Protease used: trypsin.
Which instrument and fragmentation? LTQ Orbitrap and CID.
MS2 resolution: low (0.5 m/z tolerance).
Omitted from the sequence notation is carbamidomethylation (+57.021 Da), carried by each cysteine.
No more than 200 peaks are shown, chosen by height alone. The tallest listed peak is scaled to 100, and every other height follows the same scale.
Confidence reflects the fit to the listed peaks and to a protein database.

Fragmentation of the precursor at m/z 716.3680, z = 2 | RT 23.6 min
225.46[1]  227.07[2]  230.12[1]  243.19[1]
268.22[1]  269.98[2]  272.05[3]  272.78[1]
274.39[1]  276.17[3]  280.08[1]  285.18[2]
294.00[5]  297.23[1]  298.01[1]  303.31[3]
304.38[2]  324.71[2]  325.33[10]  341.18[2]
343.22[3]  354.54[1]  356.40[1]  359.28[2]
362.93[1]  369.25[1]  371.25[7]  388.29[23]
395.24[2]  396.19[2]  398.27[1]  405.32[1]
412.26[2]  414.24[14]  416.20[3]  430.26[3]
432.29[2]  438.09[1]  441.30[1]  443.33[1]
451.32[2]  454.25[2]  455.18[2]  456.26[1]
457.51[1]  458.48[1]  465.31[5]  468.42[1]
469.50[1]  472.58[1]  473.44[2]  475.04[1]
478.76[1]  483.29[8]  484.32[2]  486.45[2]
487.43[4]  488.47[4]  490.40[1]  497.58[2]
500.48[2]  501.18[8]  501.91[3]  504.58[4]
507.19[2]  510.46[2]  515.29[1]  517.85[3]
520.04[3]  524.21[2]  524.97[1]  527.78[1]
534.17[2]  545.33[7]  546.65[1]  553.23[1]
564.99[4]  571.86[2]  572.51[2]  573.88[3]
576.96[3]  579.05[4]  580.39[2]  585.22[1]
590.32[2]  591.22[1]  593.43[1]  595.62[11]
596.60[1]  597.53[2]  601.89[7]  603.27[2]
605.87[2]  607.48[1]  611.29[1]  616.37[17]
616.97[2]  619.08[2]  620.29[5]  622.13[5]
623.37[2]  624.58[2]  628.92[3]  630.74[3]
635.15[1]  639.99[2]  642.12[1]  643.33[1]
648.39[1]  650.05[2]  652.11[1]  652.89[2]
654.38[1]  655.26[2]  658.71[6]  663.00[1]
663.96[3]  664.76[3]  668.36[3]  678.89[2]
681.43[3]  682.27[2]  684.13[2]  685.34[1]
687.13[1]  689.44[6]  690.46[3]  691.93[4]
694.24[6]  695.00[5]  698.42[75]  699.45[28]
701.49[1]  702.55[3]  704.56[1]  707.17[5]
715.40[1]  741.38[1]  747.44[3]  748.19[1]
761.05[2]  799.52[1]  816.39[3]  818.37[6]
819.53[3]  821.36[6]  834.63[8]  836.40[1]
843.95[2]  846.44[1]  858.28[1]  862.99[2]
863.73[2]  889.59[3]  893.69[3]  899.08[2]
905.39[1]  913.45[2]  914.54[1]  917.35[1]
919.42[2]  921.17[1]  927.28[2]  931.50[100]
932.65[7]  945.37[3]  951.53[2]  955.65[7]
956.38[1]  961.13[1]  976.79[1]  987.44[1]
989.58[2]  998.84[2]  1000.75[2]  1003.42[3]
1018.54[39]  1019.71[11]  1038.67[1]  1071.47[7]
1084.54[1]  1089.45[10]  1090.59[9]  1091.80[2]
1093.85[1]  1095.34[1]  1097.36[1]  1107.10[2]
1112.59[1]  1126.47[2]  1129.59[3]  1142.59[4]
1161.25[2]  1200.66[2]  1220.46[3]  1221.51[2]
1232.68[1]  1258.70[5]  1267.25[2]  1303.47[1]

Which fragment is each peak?
303.31 y2 +QR | 416.20 y3 +L | 487.43 y4 +A | 747.44 y6 +PY | 931.50 y8 +PS | 1018.54 y9 +S | 1089.45 y10 +A | 616.37 y12^2 +AA | 272.05 b3 +EAA | 343.22 b4 +A | 414.24 b5 +A | 501.18 b6 +S | 945.37 b10 | 1129.59 b12 +AL | 1142.59 y11-H2O | 325.33 b4-H2O | 483.29 b6-H2O | 484.32 b6-H2O iso1 | 932.65 y8 iso1 | 1019.71 y9 iso1

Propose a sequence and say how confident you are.
EAAAASPSPYALQR
Est. probability: 99%

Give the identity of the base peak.
Peak m/z 931.50 -> y8: the last 8 residues (PSPYALQR), charge 1+.

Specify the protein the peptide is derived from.
inositol-polyphosphate 5-phosphatase (Tb11.02.4140, Q385E2), residues 321 to 334.